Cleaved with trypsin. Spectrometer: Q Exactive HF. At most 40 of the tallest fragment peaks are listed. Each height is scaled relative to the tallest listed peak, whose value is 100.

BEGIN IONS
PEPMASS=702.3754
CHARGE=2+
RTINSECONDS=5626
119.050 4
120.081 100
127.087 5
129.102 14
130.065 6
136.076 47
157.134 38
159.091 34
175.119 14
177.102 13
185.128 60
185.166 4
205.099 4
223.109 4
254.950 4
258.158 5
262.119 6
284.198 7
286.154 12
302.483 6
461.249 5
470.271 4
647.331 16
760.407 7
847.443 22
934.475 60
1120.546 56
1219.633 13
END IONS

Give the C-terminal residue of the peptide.
Arginine, R.

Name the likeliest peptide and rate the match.
ALVWSSLWNATR (confidence 99%)

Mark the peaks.
157.134 (a2), 159.091 (W immonium), 175.119 (y1), 185.128 (b2), 258.158 (y2-H2O), 284.198 (b3), 286.154 (int VW), 461.249 (y4), 470.271 (b4), 647.331 (y5), 760.407 (y6), 847.443 (y7), 934.475 (y8), 1120.546 (y9), 1219.633 (y10)